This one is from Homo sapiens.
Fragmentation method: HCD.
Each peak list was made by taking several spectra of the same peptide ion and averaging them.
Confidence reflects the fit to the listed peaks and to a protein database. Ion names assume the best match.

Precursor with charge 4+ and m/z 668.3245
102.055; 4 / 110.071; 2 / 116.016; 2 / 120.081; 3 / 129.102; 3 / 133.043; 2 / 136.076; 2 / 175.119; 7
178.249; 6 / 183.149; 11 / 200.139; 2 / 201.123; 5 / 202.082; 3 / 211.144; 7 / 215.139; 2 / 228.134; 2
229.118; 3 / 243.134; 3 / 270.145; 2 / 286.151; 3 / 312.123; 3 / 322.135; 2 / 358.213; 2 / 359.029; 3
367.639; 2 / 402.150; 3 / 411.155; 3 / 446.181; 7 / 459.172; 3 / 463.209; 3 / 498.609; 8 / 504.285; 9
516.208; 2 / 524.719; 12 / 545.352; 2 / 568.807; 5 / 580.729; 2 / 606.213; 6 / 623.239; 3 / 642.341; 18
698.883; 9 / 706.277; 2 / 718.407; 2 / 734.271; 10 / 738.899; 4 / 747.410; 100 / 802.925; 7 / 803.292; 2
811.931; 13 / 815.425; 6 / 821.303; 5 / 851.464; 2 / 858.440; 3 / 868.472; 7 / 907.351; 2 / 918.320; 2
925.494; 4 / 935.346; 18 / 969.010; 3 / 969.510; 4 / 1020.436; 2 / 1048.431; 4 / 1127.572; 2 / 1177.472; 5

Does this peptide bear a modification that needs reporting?
Affirmative: carbamidomethylation on C3 and carbamidomethylation on C4.

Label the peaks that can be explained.
102.055	imm E
120.081	imm F
133.043	imm C(cam)
136.076	imm Y
175.119	y1
183.149	int PL-CO
200.139	int NL-CO
202.082	int SN
211.144	int PL
215.139	int TL
228.134	int NL
243.134	int LE
286.151	b2
358.213	int PLF
367.639	b5^2
402.150	b6-H2O^2
411.155	b6^2
446.181	b3
459.172	b7-H2O^2
498.609	y12^3
504.285	y8^2
516.208	b8-NH3^2
524.719	b8^2
545.352	y4
568.807	y9^2
580.729	b9-NH3^2
606.213	b4
642.341	y10^2
698.883	y11^2
706.277	a5
734.271	b5
738.899	y12-NH3^2
747.410	y12^2
802.925	y13-H2O^2
803.292	b6-H2O
811.931	y13^2
821.303	b6
868.472	y14^2
907.351	a7
918.320	b7-NH3
925.494	y15^2
935.346	b7
969.010	y16^2
969.510	y16^2 13C
1020.436	a8
1048.431	b8
1177.472	b9

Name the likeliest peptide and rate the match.
REC(+57.02)C(+57.02)QSNLEPLFEGYIETLRR (confidence 0.99)

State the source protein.
Keratin, type II cuticular Hb6 (KRT86, O43790), residues 144 to 164; it is shared, with other genes numbering 1.